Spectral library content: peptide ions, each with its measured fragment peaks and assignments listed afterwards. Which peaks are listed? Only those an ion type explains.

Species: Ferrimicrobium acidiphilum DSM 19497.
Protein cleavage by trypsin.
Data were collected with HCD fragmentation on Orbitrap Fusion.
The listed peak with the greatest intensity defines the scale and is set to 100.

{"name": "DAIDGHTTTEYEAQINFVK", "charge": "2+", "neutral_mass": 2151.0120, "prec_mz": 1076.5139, "moz": [1543.765, 1067.510, 1442.717, 609.263, 507.295, 819.471, 710.313, 581.269, 1533.642, 1041.446, 1404.588, 1341.668, 869.427, 1333.569, 1532.644, 1204.505, 926.941, 620.380, 983.482, 948.516, 841.417, 1240.616, 748.429, 246.180, 1018.993, 823.372, 840.913, 793.354, 917.942], "y": [100, 98, 88, 77, 70, 66, 61, 59, 58, 57, 57, 54, 53, 52, 50, 48, 47, 39, 35, 34, 33, 31, 27, 26, 25, 24, 23, 23, 23], "ann": ["y13", "parent-H2O^2", "y12", "b6", "y4", "y7", "b7", "a6", "b14 M+1", "b10", "b13", "y11", "y15^2", "b12", "b14", "b11", "y16^2", "y5", "y17^2", "y8", "y14^2 M+1", "y10", "y6", "y2", "y18^2", "b15^2", "y14^2", "b8-H2O", "y16-H2O^2"]}
Conf.: confident, 99%

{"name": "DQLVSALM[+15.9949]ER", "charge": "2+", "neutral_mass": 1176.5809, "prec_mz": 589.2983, "moz": [722.351, 244.093, 821.419, 934.503, 357.176, 658.355, 175.119, 757.425, 635.322, 564.282], "y": [100, 73, 53, 42, 42, 21, 13, 13, 12, 10], "ann": ["y6", "b2", "y7", "y8", "b3", "y6-CH4SO", "y1", "y7-CH4SO", "y5", "y4"]}
Conf.: confident, 99%